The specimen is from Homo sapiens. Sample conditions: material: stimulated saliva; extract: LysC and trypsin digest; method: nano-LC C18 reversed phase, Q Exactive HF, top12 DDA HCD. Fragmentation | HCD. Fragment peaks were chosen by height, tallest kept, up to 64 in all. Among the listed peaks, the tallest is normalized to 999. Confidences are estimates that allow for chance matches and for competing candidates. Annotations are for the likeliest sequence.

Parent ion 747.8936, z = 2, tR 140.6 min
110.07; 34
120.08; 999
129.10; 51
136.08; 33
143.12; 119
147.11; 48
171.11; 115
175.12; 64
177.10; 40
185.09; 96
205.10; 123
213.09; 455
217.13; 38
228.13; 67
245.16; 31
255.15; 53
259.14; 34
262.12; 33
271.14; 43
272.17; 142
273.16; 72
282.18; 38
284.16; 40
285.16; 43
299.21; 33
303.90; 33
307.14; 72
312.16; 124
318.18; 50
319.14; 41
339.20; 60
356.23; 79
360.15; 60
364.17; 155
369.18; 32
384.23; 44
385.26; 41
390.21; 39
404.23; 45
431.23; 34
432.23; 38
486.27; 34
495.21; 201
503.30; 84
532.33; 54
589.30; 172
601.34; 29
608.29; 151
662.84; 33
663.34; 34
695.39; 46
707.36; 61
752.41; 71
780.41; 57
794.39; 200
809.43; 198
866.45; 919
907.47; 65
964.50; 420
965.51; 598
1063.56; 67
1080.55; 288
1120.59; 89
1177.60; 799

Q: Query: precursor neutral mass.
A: 1493.773 Da, from (m/z − 1.00728) × 2.

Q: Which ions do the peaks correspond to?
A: 120.08 [F immonium] | 1177.60 [y12] | 964.50 [y9] | 495.21 [y4] | 794.39 [y7] | 589.30 [y12 2+] | 364.17 [y3] | 608.29 [y5] | 205.10 [b2] | 143.12 [internal GL-CO] | 171.11 [internal GL] | 1120.59 [y11] | 307.14 [y2] | 228.13 [internal GLG] | 1063.56 [y10] | 907.47 [y8] | 707.36 [y6] | 129.10 [y1-H2O] | 318.18 [b3] | 147.11 [y1] | 404.23 [a5] | 285.16 [internal GLGG] | 271.14 [internal GGVG] | 177.10 [a2] | 432.23 [b5] | 431.23 [internal SVIM]

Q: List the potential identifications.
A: {"FGLGGVGLSVIMGC[+57.0215]K": "99%"}

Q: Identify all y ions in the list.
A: y1, y2, y3, y4, y5, y6, y7, y8, y9, y10, y11 and y12.